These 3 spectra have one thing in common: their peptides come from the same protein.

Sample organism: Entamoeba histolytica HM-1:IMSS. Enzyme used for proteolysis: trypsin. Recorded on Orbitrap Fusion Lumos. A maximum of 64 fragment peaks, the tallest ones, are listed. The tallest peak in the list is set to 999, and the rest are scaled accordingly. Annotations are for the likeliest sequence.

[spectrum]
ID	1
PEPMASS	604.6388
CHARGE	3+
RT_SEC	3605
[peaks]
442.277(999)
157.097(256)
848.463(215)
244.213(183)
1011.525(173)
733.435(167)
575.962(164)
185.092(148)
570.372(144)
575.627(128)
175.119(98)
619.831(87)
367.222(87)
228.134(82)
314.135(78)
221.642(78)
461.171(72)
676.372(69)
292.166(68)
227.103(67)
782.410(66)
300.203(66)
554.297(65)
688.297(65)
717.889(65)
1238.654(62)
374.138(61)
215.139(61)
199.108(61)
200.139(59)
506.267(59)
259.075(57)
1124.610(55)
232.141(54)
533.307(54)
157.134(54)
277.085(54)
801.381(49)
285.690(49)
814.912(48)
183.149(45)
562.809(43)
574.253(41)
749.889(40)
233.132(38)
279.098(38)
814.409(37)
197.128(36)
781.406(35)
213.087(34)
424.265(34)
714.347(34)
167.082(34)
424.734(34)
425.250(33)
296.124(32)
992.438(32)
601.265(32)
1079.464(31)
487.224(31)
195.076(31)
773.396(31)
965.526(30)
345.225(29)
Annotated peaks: 175.119 y(1); 232.141 y(2); 345.225 y(3); 442.277 y(4); 221.642 y(4)++; 570.372 y(5); 285.690 y(5)++; 733.435 y(6); 367.222 y(6)++; 848.463 y(7); 424.734 y(7)++; 1011.525 y(8); 506.267 y(8)++; 1124.610 y(9); 562.809 y(9)++; 1238.654 y(10); 619.831 y(10)++; 676.372 y(11)++; 749.889 y(12)++; 814.409 y(13)++; 575.627 y(14)+++; 185.092 b(2); 314.135 b(3); 461.171 b(4); 574.253 b(5); 688.297 b(6); 801.381 b(7); 1079.464 b(9); 424.265 y(4)-H2O; 425.250 y(4)-NH3; 554.297 y(9)-NH3++; 717.889 y(12)-CH4SO++; 782.410 y(13)-CH4SO++; 167.082 b(2)-H2O; 296.124 b(3)-H2O; 157.097 a(2); 199.108 internal-PE-CO; 200.139 internal-IN-CO; 227.103 internal-PE; 228.134 internal-IN; 259.075 internal-EM(+15.99)-H2O; 277.085 internal-EM(+15.99); 279.098 internal-YD; 292.166 internal-YK; 374.138 internal-PEM(+15.99); 487.224 internal-PEM(+15.99)I; 601.265 internal-PEM(+15.99)IN; 714.347 internal-PEM(+15.99)INL; 575.962 y(14)+++ 13C; 814.912 y(13)++ 13C
Ranked matches:
  SPEM(+15.99)INLYDYKPIGR [very high]

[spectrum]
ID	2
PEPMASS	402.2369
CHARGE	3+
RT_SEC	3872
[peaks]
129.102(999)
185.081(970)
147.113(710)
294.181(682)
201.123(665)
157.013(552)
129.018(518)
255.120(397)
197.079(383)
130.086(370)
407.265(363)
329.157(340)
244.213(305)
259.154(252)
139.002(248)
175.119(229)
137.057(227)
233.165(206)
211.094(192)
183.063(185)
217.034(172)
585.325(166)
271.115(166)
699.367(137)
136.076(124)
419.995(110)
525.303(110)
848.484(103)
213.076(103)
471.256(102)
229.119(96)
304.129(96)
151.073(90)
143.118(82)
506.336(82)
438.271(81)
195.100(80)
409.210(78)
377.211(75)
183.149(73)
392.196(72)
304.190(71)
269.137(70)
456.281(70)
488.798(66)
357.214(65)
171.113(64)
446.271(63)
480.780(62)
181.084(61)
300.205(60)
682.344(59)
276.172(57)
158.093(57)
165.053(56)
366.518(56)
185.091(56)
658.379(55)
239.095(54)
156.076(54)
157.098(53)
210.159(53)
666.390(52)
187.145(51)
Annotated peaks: 147.113 y(1); 294.181 y(2); 407.265 y(3); 506.336 y(4); 848.484 y(7); 488.798 y(8)++; 229.119 b(2); 357.214 b(3); 456.281 b(4); 585.325 b(5); 699.367 b(6); 129.102 y(1)-H2O; 130.086 y(1)-NH3; 276.172 y(2)-H2O; 438.271 b(4)-H2O; 682.344 b(6)-NH3; 201.123 a(2); 471.256 internal-KVEN
Ranked matches:
  DLKVENVLFK [very high]

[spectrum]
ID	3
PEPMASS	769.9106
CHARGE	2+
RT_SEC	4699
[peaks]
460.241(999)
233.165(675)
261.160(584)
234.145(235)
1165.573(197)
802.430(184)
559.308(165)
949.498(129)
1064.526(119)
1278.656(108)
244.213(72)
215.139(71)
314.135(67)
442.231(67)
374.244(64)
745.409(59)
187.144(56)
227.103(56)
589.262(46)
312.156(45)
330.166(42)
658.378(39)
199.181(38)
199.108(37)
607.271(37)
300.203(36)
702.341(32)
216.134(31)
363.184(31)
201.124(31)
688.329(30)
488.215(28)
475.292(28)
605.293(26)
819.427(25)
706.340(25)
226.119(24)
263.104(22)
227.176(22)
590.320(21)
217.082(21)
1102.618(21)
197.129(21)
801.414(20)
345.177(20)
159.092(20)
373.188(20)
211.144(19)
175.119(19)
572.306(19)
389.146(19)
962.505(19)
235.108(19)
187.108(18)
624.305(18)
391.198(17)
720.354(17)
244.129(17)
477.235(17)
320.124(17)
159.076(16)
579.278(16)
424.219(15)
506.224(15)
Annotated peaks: 234.145 y(2); 363.184 y(3); 460.241 y(4); 559.308 y(5); 658.378 y(6); 745.409 y(7); 802.430 y(8); 949.498 y(9); 1064.526 y(10); 1165.573 y(11); 1278.656 y(12); 261.160 b(2); 374.244 b(3); 475.292 b(4); 590.320 b(5); 216.134 y(2)-H2O; 345.177 y(3)-H2O; 442.231 y(4)-H2O; 572.306 b(5)-H2O; 962.505 b(9)-H2O; 233.165 a(2); 187.108 internal-SV; 187.144 internal-LT-CO; 197.129 internal-VP; 199.108 internal-PE-CO; 199.181 internal-LL-CO; 215.139 internal-LT; 217.082 internal-TD; 226.119 internal-GSV-H2O; 227.103 internal-PE; 227.176 internal-LL; 235.108 internal-DF-CO; 244.129 internal-GSV; 263.104 internal-DF; 312.156 internal-LTD-H2O; 314.135 internal-PES; 320.124 internal-DFG; 330.166 internal-LTD; 391.198 internal-FGSV; 477.235 internal-LTDF
Ranked matches:
  FLLTDFGSVVPESK [very high]

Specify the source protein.
non-specific serine/threonine protein kinase (EHI_127410, C4LX12).

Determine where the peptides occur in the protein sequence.
DLKVENVLFK (140-149), FLLTDFGSVVPESK (153-166), SPEMINLYDYKPIGR (192-206).

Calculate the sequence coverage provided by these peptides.
Of 519 residues, they cover 39 (8%).